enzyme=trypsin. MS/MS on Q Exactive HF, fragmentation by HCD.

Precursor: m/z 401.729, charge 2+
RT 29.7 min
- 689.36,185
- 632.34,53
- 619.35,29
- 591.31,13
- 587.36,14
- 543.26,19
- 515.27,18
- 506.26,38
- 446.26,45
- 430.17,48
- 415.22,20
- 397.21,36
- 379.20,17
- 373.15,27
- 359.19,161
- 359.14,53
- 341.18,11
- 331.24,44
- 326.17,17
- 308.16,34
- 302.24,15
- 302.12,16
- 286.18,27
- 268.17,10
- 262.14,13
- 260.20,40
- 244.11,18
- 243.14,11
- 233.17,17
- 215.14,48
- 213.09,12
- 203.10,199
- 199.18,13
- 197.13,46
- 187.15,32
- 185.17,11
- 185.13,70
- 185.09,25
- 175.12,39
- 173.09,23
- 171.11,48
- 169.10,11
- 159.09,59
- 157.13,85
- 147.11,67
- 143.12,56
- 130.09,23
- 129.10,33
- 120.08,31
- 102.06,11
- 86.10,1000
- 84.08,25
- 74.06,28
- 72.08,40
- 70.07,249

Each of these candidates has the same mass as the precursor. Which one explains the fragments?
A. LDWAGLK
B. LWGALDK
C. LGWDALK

C, sequence LGWDALK.

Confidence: high
Fragment ions: 147.11 (y1); 260.20 (y2); 331.24 (y3); 446.26 (y4); 632.34 (y5); 689.36 (y6); 171.11 (b2); 543.26 (b5); 129.10 (y1-H2O); 130.09 (y1-NH3); 308.16 (y5-NH3++); 143.12 (a2); 515.27 (a5); 157.13 (internal AL-CO); 185.13 (internal AL); 244.11 (internal GW); 302.12 (internal WD); 359.14 (internal GWD); 373.15 (internal WDA); 430.17 (internal GWDA); 84.08 (imm K-NH3); 86.10 (imm L/I); 159.09 (imm W)